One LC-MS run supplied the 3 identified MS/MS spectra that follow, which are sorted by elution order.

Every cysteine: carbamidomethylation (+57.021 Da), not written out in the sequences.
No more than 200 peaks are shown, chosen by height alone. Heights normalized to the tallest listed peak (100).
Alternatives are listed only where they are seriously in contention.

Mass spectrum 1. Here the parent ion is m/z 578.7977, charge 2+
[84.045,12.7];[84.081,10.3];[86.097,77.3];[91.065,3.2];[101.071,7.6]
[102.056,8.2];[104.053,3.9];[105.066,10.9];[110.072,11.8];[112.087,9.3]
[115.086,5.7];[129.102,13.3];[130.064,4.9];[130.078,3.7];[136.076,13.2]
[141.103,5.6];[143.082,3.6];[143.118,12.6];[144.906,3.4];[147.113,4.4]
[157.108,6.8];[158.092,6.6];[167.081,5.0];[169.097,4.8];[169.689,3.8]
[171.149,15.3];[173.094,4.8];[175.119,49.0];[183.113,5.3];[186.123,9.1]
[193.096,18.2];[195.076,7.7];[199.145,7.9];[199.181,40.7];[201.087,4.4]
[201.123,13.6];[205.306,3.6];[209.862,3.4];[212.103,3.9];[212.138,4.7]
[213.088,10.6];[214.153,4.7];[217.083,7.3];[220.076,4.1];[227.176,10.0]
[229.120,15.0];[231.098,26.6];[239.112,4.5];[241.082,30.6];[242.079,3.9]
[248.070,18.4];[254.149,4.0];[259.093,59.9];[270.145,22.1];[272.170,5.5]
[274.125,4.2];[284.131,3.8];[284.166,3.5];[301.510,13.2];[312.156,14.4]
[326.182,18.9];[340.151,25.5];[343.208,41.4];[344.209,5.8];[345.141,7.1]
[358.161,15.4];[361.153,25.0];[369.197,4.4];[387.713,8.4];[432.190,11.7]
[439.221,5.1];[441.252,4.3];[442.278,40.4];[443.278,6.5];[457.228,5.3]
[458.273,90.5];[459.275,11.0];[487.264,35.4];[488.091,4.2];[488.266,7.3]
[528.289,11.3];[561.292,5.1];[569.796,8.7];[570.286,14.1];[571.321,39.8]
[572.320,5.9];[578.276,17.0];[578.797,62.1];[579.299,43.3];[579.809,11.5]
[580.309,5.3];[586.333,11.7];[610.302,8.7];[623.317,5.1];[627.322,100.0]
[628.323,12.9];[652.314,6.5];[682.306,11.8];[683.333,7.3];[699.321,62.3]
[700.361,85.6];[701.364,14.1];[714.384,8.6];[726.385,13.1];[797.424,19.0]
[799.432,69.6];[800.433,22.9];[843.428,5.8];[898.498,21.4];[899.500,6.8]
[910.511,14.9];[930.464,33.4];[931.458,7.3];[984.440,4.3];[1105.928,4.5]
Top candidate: EEVVEEVPAR (confidence 0.99)
Error: +3.2 ppm | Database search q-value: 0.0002 | Neutral mass: 1155.581 Da | Order not fixed by the main ion series: P8-A9
Fragment ions:
mz,ion
84.045,imm(E-18)
102.056,a1
112.087,imm(R-17)
157.108,y1-18
158.092,y1-17
175.119,y1
231.098,a2
241.082,b2-18
259.093,b2
326.182,y3-17
340.151,b3-18
343.208,y3
344.209,y3 isotope
358.161,b3
439.221,b4-18
442.278,y4
443.278,y4 isotope
457.228,b4
569.796,precursor-18^2
570.286,precursor-17^2
571.321,y5
572.320,y5 isotope
578.797,precursor^2
579.299,precursor^2 isotope
683.333,y6-17
700.361,y6
701.364,y6 isotope
799.432,y7
800.433,y7 isotope
898.498,y8
899.500,y8 isotope
Probable co-eluting peptide: SCLAVPGSNPR/2 at m/z 579.29, with b2 248.070, y2 272.170, b3 361.153, b4 432.190, y6 627.322, y7 726.385, y8 797.424, y9 910.511

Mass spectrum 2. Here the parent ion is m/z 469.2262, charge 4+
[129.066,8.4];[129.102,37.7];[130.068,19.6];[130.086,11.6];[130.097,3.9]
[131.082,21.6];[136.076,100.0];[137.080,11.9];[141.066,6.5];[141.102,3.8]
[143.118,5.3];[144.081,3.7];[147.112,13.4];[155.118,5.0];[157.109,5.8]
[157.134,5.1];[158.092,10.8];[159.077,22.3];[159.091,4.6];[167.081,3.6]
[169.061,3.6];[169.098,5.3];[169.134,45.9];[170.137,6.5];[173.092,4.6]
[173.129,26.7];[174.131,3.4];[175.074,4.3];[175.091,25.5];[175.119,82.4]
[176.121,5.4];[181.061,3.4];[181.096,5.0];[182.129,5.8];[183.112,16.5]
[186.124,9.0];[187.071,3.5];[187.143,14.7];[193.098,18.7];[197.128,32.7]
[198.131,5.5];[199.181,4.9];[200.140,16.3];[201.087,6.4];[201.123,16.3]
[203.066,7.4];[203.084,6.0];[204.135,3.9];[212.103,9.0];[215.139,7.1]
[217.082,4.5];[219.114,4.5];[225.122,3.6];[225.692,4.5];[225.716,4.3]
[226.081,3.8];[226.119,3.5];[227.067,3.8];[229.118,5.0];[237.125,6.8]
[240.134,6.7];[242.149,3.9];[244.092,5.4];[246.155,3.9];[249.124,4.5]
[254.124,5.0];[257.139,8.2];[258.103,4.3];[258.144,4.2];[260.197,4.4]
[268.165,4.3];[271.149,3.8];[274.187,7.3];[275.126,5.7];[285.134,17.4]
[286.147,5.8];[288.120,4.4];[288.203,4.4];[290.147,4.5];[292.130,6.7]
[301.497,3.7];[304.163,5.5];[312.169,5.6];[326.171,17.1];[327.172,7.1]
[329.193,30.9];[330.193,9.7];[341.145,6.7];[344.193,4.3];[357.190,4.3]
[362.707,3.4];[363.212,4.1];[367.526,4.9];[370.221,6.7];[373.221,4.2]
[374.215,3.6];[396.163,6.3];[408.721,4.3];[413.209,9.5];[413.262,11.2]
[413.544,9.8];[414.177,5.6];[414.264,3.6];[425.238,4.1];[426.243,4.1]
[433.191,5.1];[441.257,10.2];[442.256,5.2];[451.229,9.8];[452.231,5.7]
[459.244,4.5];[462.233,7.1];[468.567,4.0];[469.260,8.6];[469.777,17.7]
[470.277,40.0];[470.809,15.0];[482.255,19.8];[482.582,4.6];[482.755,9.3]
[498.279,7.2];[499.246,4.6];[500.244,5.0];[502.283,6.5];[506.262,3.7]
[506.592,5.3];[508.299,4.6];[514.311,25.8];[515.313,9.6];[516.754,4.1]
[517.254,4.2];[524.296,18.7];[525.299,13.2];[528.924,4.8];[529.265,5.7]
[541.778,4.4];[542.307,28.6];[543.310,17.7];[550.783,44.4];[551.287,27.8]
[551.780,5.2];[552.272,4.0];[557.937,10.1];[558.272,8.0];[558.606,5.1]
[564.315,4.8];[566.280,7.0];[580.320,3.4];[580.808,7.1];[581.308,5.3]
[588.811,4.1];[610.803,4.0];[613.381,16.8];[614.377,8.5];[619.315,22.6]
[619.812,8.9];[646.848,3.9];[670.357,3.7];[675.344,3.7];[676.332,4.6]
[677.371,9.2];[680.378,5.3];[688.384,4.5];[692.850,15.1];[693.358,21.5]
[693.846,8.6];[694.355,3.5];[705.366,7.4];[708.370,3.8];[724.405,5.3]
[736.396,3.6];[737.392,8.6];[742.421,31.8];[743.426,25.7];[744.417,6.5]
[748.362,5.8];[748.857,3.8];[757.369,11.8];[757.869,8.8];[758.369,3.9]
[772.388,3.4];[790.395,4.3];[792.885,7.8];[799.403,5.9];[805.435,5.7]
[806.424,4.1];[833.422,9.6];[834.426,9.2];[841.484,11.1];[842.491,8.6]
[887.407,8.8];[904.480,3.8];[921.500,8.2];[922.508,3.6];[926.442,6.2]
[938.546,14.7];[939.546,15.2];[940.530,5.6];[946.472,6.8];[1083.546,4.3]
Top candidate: MASAEFHHFEQLRDR (confidence 0.85); or MASAEFHHFEQIRDR (confidence 0.15)
Leucine and isoleucine cannot be told apart here.
Error: +3.6 ppm | Neutral mass: 1872.876 Da | Order not fixed by the main ion series: M1-A2, S3-A4, Q11-R13
Fragment ions for the first candidate:
mz,ion
157.109,y1-18
158.092,y1-17
175.091,a2
175.119,y1
176.121,y1 isotope
203.084,b2
288.120,internal SAE
290.147,y2
344.193,y5^2
367.526,y8^3
408.721,y6^2
413.209,y9^3
413.544,y9^3 isotope
414.177,internal EFH
462.233,y10^3
482.255,y7^2
482.755,y7^2 isotope
528.924,b13^3
541.778,y8-18^2
542.307,y4-17
543.310,y4-17 isotope
550.783,y8^2
551.287,y8^2 isotope
557.937,y13^3
558.272,y13^3 isotope
558.606,y13^3 2nd isotope
610.803,y9-17^2
619.315,y9^2
619.812,y9^2 isotope
670.357,y5-17
692.850,y10^2
693.358,y10^2 isotope
748.362,y11-18^2
748.857,y11-18^2 isotope
757.369,y11^2
757.869,y11^2 isotope
758.369,y11^2 2nd isotope
792.885,b13^2
799.403,y6-17
946.472,y7-17
1083.546,y8-17

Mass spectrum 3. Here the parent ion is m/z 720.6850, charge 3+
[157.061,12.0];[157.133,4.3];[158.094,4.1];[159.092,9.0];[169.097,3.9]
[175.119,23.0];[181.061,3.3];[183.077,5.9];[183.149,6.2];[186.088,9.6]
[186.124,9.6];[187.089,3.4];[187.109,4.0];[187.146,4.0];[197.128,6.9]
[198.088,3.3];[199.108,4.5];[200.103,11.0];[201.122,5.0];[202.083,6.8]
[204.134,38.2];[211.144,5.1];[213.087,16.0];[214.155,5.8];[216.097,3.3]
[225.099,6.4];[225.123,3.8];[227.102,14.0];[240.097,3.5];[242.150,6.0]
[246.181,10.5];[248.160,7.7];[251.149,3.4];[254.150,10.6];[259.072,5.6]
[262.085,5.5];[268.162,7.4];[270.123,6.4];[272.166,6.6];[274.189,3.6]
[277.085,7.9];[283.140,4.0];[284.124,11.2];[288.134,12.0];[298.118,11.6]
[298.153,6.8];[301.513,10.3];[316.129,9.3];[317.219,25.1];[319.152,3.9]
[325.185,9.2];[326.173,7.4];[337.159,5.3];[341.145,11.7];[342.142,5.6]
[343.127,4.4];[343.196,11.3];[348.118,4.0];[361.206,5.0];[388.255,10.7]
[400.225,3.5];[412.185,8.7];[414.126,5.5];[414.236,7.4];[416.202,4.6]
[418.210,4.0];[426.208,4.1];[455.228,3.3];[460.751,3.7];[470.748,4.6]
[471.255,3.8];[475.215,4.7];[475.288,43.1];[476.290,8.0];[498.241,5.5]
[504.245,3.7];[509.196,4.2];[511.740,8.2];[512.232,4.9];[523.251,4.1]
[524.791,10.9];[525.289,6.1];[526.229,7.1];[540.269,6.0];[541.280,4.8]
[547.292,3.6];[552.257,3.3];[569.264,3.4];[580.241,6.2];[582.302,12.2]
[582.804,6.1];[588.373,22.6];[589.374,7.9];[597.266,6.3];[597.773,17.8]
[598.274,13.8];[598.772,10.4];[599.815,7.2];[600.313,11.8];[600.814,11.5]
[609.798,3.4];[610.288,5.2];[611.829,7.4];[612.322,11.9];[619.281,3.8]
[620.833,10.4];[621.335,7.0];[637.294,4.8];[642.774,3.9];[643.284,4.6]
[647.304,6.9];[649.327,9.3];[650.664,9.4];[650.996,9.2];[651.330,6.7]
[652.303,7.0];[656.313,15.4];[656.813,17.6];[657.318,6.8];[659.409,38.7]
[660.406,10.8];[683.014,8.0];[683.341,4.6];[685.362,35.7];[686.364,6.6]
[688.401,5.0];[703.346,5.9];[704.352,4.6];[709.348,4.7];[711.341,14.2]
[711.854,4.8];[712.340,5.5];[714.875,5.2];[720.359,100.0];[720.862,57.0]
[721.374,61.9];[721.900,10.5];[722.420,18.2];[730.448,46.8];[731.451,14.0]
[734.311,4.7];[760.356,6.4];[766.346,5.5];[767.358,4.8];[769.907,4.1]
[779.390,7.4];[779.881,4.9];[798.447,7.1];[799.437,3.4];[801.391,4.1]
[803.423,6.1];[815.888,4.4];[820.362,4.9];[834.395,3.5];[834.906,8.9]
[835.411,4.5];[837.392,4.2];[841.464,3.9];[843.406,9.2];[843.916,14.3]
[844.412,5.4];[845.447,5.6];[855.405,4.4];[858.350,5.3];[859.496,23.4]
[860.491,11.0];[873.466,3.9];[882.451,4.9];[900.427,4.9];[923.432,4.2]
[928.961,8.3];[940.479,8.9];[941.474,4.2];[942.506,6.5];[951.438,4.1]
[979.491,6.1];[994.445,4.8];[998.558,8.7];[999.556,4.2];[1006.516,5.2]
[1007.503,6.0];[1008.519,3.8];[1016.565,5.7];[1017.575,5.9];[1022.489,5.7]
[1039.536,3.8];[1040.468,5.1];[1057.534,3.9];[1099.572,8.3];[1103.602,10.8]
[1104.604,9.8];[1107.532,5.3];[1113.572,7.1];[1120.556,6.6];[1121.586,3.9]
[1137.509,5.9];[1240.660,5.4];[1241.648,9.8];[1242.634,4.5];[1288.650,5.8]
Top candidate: EWKPENANANM[Oxidation]EAAISALGK (confidence 0.99)
Error: +0.7 ppm | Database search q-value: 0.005 | Neutral mass: 2159.033 Da | Order not fixed by the main ion series: E1-W2, K3-P4, E5-A7, N8-N10, G19-K20
Fragment ions:
mz,ion
159.092,imm(W)
186.124,y2-18
187.109,y2-17
204.134,y2
242.150,internal ALG
288.134,a2
298.118,b2-18
316.129,b2
317.219,y3
341.145,internal PEN
343.196,internal AAIS
388.255,y4
412.185,internal PENA
475.288,y5
476.290,y5 isotope
511.740,b9-18^2
512.232,b9-17^2
526.229,internal PENAN
541.280,b4
588.373,y6
589.374,y6 isotope
597.266,internal PENANA
642.774,b11-17^2
652.303,b5-18
659.409,y7
660.406,y7 isotope
730.448,y8
731.451,y8 isotope
766.346,b6-18
801.391,y16-18^2
837.392,b7-18
855.405,b7
859.496,y9
951.438,b8-18
1006.516,y10
1241.648,y13-64

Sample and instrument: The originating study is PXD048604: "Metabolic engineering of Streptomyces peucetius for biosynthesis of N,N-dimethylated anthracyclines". The sample originates from Streptomyces peucetius subsp. caesius. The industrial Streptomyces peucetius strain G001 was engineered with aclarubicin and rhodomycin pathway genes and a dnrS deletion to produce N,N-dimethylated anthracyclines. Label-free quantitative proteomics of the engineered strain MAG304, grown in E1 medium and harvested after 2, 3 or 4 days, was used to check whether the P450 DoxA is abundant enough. The digestion used trypsin. Precursors were fragmented using HCD; instrument: Q Exactive HF.